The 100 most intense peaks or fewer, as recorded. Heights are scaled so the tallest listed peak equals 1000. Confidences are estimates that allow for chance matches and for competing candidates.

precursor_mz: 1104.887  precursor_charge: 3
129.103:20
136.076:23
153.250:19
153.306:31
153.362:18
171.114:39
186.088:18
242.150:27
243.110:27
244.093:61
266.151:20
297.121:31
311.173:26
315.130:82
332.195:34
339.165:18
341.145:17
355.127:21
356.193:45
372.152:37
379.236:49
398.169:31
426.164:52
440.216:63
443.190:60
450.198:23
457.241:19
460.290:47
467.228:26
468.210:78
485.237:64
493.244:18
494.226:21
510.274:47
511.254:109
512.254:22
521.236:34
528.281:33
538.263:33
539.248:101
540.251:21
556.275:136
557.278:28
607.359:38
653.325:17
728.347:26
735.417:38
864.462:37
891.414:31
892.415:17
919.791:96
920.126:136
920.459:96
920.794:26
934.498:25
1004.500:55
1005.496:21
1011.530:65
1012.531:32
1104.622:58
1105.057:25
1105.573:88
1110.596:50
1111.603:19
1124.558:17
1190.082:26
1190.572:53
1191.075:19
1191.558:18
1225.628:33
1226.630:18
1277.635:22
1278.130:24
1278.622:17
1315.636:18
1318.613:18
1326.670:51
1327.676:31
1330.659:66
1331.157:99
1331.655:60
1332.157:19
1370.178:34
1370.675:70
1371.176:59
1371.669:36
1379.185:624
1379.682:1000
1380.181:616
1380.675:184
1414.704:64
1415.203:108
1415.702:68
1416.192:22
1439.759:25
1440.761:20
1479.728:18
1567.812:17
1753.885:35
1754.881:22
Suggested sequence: LGANEAPPAIMSMYLGEQLTDVFEQFKQGK
Estimated confidence: high
Explained intensity: 77%; Bond coverage: 20 of 29; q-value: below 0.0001; Protein: Glutamine synthetase, type III (glnN, Q72CM5); Location: 408-437; Protein's organism: Nitratidesulfovibrio vulgaris; Neutral mass: 3311.639 Da; Order not fixed by the main ion series: L1-G2, P8-I10, S12-L15, G16-E17, Q28-K30
Labelled peaks:
129.10  y1-H2O
136.08  Imm-Y
171.11  b2
186.09  int(AN)
242.15  b3
243.11  int(GAN)
244.09  int(NE)
266.15  int(APP)
297.12  int(ANE-H2O)
315.13  int(ANE)
332.20  y3
339.17  b4-NH3
356.19  b4
372.15  int(GANE)
379.24  int(PPAI)
457.24  a5
460.29  y4
467.23  b5-H2O
468.21  b5-NH3
485.24  b5
510.27  int(PPAIM)
528.28  a6
538.26  b6-H2O
539.25  b6-NH3
540.25  b6-NH3 isotope
556.28  b6
557.28  b6 isotope
607.36  y5
653.33  b7
735.42  y6
864.46  y7
934.50  b10
1011.53  y8
1012.53  y8 isotope
1110.60  y9
1111.60  y9 isotope
1124.56  y19^2+
1190.08  y20^2+
1225.63  y10
1226.63  y10 isotope
1326.67  y11
1327.68  y11 isotope
1330.66  y23^2+
1331.16  y23^2+ isotope
1331.66  y23^2+ 2nd isotope
1332.16  y23^2+ 3rd isotope
1370.18  y24-H2O^2+
1370.68  y24-NH3^2+
1371.18  y24-NH3^2+ isotope
1371.67  y24-NH3^2+ 2nd isotope
1379.19  y24^2+
1379.68  y24^2+ isotope
1380.18  y24^2+ 2nd isotope
1380.68  y24^2+ 3rd isotope
1414.70  y25^2+
1415.20  y25^2+ isotope
1415.70  y25^2+ 2nd isotope
1416.19  y25^2+ 3rd isotope
1439.76  y12
1440.76  y12 isotope
1567.81  y13
1753.89  y15
1754.88  y15 isotope

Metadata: The study covers Nitratidesulfovibrio vulgaris str. Hildenborough and Methanococcus maripaludis S2. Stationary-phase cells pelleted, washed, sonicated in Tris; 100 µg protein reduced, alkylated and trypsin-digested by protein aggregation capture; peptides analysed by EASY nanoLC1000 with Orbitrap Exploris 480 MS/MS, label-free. Proteolytic enzyme: trypsin. Fragment spectra were generated by HCD and measured on Orbitrap Exploris 480.